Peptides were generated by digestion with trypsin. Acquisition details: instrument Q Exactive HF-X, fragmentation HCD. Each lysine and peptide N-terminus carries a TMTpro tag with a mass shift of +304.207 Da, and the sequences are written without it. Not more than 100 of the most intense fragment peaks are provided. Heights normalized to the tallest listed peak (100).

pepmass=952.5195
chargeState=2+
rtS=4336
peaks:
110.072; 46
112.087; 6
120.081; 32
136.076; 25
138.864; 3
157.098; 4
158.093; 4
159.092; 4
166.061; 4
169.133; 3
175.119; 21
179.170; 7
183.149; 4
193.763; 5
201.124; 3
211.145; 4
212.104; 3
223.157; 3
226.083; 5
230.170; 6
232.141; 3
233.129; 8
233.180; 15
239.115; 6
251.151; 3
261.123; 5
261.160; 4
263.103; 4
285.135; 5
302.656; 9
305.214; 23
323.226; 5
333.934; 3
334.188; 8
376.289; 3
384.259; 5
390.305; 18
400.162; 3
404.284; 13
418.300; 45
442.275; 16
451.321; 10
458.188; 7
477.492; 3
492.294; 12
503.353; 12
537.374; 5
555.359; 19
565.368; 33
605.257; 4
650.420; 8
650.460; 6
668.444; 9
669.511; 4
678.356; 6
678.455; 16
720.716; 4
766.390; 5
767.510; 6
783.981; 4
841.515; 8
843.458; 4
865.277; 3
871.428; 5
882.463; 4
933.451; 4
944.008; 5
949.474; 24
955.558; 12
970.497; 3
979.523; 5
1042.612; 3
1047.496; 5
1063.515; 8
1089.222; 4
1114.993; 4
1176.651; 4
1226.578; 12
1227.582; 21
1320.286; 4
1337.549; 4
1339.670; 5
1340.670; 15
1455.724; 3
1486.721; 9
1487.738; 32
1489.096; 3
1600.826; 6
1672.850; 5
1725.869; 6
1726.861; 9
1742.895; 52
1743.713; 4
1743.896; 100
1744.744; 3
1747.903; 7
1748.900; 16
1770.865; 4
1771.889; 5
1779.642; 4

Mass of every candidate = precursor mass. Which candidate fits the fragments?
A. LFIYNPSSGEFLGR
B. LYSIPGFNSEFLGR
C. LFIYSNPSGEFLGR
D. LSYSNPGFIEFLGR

Option: A; peptide: LFIYNPSSGEFLGR. Matches among the b and y ions: 14 for A, 5 for B, 12 for C and 5 for D.

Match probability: 0.99
Peak assignments: 175.119 = y1 | 232.141 = y2 | 492.294 = y4 | 678.356 = y6 | 949.474 = y9 | 1063.515 = y10 | 1226.578 = y11 | 1339.670 = y12 | 1486.721 = y13 | 418.300 = b1 | 565.368 = b2 | 678.455 = b3 | 841.515 = b4 | 955.558 = b5 | 158.093 = y1-NH3 | 390.305 = a1 | 537.374 = a2 | 650.460 = a3 | 944.008 = precursor-NH3++ | 458.188 = internal-PSSGE | 605.257 = internal-PSSGEF | 112.087 = immonium R-NH3 | 120.081 = immonium F | 136.076 = immonium Y | 305.214 = cleaved tag